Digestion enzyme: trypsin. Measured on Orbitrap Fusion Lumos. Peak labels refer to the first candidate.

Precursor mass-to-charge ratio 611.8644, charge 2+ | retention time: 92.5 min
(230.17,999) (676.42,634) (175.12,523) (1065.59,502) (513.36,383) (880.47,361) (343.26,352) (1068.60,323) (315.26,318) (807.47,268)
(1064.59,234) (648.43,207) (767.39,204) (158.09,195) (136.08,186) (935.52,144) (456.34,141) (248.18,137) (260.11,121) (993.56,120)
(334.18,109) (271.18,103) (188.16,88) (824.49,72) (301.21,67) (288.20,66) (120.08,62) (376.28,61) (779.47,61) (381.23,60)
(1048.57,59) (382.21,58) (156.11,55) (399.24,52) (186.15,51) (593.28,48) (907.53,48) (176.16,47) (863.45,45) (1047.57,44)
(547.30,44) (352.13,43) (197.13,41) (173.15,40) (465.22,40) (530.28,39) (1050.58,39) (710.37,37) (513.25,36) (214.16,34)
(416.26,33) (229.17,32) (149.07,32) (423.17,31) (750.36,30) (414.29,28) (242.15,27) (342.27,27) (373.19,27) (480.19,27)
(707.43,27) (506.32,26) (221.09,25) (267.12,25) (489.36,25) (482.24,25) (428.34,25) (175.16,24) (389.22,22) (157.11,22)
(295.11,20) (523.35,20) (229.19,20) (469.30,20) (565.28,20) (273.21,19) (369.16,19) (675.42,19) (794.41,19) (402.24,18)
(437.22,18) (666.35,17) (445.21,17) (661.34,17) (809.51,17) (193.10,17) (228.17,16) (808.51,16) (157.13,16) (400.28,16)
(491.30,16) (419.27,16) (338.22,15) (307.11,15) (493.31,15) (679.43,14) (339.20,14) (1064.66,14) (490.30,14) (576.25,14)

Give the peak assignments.
175.12 y1 +R; 288.20 y2 +L; 416.26 y3 +Q; 547.30 y4 +M; 710.37 y5 +Y; 767.39 y6 +G; 880.47 y7 +L; 343.26 b1 +(+229.16)-I; 456.34 b2 +L; 513.36 b3 +G; 676.42 b4 +Y; 807.47 b5 +M; 935.52 b6 +Q; 157.11 y1-H2O; 158.09 y1-NH3; 271.18 y2-NH3; 399.24 y3-NH3; 530.28 y4-NH3; 750.36 y6-NH3; 863.45 y7-NH3; 315.26 a1; 428.34 a2; 648.43 a4; 779.47 a5; 907.53 a6; 193.10 int(GY-CO); 214.16 int(QL-CO); 221.09 int(GY); 242.15 int(QL); 260.11 int(MQ); 267.12 int(YM-CO); 295.11 int(YM); 334.18 int(LGY); 352.13 int(GYM); 373.19 int(MQL); 423.17 int(YMQ); 465.22 int(LGYM); 480.19 int(GYMQ); 136.08 imm Y; 230.17 intact tag

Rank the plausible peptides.
(+229.16)-ILGYMQLR [0.99]

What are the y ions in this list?
y1, y2, y3, y4, y5, y6 and y7.

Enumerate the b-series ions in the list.
b1, b2, b3, b4, b5 and b6.

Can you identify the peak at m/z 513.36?
Assignment for m/z 513.36: b3, i.e. the first 3 residues (ILG), charge 1+.